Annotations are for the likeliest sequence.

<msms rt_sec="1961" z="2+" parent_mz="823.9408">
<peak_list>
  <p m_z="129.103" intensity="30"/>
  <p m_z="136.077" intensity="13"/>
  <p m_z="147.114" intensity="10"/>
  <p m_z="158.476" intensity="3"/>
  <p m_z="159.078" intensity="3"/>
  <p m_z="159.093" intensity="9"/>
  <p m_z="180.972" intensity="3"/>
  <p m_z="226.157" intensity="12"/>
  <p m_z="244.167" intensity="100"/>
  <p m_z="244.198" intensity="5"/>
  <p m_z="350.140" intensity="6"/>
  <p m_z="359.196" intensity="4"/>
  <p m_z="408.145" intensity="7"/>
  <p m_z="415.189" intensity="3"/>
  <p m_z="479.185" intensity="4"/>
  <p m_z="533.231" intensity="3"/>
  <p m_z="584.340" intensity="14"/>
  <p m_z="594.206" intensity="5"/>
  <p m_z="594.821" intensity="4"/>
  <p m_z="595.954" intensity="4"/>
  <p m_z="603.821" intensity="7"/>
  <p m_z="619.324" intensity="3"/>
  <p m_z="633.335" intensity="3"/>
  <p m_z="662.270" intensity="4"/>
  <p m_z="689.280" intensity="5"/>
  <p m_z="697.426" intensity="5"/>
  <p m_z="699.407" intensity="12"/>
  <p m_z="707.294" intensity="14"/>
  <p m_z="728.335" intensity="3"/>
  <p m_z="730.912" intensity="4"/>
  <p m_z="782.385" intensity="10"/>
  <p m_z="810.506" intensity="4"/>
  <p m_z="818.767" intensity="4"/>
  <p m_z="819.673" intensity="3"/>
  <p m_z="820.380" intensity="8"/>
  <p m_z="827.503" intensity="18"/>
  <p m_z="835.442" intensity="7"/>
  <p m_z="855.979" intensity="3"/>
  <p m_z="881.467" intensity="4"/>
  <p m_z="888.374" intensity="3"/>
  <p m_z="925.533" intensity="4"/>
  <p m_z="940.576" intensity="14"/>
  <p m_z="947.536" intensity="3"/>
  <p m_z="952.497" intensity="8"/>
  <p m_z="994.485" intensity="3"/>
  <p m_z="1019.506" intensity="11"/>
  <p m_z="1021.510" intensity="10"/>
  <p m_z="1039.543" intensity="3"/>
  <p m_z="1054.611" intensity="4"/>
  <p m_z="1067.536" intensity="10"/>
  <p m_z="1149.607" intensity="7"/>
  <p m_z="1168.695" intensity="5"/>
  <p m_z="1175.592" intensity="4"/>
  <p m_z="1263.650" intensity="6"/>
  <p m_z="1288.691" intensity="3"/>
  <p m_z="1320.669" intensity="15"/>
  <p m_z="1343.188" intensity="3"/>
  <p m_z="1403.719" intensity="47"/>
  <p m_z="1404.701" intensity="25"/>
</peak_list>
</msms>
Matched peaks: 147.114 y1 +K, 244.167 y2 +P, 359.196 y3 +D, 699.407 y7, 827.503 y8 +K, 940.576 y9 +I, 1168.695 y11 +DL, 730.912 y13^2 +YE, 350.140 b3 +GEY, 479.185 b4 +E, 594.206 b5 +D, 707.294 b6 +L, 820.380 b7 +I, 1019.506 b9 +KA, 1175.592 b11 +GV, 1288.691 b12 +I, 1403.719 b13 +D, 129.103 y1-H2O, 226.157 y2-H2O, 689.280 b6-H2O, 159.078 a2, 408.145 internal YED, 136.077 imm Y
Matches:
1. GEYEDLIKAGVIDPK (99%)
Modified residues: none
Molecular formula: C74H119N17O25
Precursor mass error: +6.5 ppm
Share of listed intensity explained: 62%
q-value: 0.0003
From protein: Chaperonin GroEL (groL, A0A4V0YRB5)
Neutral mass: 1645.867 Da
Order taken from the database: G1-E2, G10-V11

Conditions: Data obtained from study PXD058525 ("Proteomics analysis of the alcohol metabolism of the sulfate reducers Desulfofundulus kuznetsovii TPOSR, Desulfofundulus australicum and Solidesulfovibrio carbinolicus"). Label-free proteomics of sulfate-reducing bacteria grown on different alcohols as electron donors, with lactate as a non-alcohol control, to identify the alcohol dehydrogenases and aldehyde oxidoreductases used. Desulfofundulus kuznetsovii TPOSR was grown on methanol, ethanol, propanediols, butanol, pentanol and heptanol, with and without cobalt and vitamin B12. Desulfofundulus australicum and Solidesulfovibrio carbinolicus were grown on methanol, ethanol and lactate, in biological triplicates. Sample conditions: material: cells; genotype: wild type; treatment: electron donor: ethanol; dose: 20 mM; medium: sulfate basal medium with cobalt and vitamin B12; time: mid-exponential phase. For digestion, trypsin was used. The peptide ions were fragmented by HCD; the mass spectrometer was Orbitrap Exploris 480.